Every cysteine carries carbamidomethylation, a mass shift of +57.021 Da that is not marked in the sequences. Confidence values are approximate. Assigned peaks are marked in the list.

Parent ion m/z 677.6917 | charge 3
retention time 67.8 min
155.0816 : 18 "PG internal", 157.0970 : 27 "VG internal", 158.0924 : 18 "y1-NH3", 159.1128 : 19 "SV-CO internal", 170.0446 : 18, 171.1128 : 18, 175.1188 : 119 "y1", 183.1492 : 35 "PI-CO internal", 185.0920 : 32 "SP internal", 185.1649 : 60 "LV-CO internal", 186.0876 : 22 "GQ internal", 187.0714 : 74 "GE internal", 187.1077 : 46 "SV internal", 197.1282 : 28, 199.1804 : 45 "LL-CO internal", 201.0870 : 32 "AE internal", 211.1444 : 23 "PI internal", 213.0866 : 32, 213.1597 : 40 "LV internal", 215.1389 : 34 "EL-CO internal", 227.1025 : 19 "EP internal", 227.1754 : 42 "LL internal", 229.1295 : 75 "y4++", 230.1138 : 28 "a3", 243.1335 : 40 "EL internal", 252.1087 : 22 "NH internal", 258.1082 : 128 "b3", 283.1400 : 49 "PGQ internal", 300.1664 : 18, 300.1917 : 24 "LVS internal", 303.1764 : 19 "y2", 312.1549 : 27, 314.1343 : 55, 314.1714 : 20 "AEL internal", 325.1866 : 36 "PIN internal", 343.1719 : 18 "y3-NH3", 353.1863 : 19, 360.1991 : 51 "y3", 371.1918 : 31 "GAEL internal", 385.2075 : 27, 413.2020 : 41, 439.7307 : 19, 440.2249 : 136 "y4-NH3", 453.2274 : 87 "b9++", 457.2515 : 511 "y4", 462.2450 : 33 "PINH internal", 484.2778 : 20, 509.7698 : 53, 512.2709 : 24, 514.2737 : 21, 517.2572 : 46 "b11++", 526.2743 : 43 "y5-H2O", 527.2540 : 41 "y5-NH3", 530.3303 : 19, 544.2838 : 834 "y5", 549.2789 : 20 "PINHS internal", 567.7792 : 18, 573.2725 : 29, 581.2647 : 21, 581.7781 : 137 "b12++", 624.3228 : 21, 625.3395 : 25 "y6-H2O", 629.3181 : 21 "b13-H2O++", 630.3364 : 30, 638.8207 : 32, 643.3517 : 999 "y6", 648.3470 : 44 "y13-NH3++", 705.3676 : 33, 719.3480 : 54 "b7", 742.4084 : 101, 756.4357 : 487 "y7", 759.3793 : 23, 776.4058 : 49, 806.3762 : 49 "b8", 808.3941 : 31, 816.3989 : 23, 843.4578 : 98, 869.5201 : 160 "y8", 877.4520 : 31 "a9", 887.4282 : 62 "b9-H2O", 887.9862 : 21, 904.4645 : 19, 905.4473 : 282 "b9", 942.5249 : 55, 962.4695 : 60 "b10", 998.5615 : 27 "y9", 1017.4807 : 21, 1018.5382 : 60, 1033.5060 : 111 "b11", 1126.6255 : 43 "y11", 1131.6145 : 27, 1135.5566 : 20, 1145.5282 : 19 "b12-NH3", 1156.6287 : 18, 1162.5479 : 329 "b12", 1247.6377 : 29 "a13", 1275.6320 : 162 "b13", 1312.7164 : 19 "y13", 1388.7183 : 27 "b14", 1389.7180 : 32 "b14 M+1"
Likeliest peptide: AGEPINHSVGAELLVSPGQR
Confidence: 98%
Close rivals: none
Modifications: none | Monoisotopic mass: 2030.0545 Da | Precursor error: -0.6 ppm | Intensity explained: 84% | Backbone bonds with an ion: 14 of 19 | Neutral mass: 2030.053 Da | Stretches of unproven order: A1-E3, P4-H7

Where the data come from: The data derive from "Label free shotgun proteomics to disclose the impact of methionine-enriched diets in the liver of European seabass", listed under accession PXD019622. In terms of species, the sample is from Dicentrarchus labrax. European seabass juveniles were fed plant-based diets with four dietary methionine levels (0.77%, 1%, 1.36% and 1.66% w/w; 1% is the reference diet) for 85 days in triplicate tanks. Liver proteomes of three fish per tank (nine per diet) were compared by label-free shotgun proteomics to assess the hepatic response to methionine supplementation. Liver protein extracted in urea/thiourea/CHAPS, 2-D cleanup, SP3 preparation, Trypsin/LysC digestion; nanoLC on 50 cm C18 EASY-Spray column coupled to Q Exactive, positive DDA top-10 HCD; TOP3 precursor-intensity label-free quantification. Experimental condition: material: liver; time: 85 days of feeding. The proteins underwent trypsin digestion. Data acquired on Q Exactive.